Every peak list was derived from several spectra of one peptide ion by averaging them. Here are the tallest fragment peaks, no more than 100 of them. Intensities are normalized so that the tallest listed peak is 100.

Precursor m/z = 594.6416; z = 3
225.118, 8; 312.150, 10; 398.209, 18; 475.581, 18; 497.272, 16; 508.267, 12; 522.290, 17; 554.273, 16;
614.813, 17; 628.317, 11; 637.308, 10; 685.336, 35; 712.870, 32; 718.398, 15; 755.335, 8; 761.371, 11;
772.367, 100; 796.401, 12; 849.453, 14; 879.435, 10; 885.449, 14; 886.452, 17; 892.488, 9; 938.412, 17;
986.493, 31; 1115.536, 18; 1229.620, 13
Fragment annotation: 225.12 is b2-H2O, 312.15 is internal-DPV, 398.21 is y3, 475.58 is y13 3+, 497.27 is y4, 554.27 is b5, 614.81 is y11 2+, 628.32 is y5, 685.34 is y6, 712.87 is y13 2+, 755.34 is y7-NH3, 761.37 is b14 2+, 772.37 is y7, 796.40 is b7, 879.44 is b8-H2O, 885.45 is y8, 986.49 is y9, 1115.54 is y10
Best hit: ELDPVLETISGMVHNK (confident)
Modified residues: none
Formula: C77H128N20O26S
Intensity explained: 76%
Cleavages seen: 11 of 15
Residues whose order the peaks leave open: E1-D3, P4-V5, N15-K16

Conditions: Origin (species): Zea mays. Fragmented using CID.